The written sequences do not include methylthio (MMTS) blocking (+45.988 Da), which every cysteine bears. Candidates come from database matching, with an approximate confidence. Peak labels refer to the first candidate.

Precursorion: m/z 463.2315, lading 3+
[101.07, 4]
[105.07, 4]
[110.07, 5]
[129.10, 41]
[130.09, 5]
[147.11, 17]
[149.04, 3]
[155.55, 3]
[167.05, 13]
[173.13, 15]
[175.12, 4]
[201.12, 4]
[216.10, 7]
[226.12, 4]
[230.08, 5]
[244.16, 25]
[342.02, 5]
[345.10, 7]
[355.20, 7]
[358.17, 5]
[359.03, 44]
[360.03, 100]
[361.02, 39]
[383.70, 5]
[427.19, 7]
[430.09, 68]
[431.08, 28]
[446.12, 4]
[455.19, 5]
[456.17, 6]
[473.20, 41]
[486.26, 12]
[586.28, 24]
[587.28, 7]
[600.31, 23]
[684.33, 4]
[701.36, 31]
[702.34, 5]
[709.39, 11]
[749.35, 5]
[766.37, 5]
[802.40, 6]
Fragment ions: immonium Q = 101.07, y1-H2O = 129.10, y1-NH3 = 130.09, y1 = 147.11, b2-NH3 = 226.12, y2 = 244.16, int(NDD) = 345.10, y3-NH3 = 355.20, b3 = 358.17, b4-H2O = 455.19, b4-NH3 = 456.17, b4 = 473.20, y4 = 486.26, b5 = 586.28, y5 = 600.31, y6-NH3 = 684.33, y6 = 701.36, y7 = 802.40
Peptide call: KNDDITTNNQPK - 99%
Elemental formula: C56H94N18O23; Explained intensity: 40%; Precursor neutral mass: 1386.673 Da; Order not shown by the fragments: K1-D3, N9-Q10

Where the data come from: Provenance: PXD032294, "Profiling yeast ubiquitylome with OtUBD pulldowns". The sample is from Saccharomyces cerevisiae. The sample: material: whole cell lysate, affinity pulldown eluate; medium: YPD; time: mid-exponential phase. The protease used was trypsin. Instrument = Q Exactive.